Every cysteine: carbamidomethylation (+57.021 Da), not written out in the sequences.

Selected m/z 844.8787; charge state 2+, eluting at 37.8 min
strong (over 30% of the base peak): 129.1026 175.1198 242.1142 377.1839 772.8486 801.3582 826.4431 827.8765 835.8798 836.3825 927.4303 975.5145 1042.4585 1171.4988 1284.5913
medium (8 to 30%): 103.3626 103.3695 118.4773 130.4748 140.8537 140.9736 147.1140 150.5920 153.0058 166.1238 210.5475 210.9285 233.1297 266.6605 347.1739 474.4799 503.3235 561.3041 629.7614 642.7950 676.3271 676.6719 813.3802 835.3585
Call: SGPYLEDNHDSVAER
Confidence: very strong, 99%
PTMs: none; Monoisotopic mass: 1687.7438 Da; Error: -0.6 ppm; Explained intensity: 51%; Backbone bonds with an ion: 11 of 14
Assigned peaks: y1 (175.12); b3 (242.11); y5 (561.30); y11++ (642.80); y6 (676.33); y13++ (772.85); y14++ (801.36); y7 (813.38); prec-H2O++ (835.88); prec-H2O++ 13C (836.38); y8 (927.43); y9 (1042.46); y10 (1171.50); y11 (1284.59)

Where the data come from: Biological source: Marchantia polymorpha. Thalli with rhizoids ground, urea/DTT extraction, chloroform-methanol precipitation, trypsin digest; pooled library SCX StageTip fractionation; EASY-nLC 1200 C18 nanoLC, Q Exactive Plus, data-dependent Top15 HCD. Recorded for this sample: run type: fraction series; material: thallus with rhizoids; pooled conditions: Tak-1, Tak-2, Mpfer-1, Mpmri-1; extract: strong cation exchange fractionation; fraction: SCX fraction 7. The proteins were cleaved with trypsin. Instrument: Q Exactive Plus (fragmentation by HCD).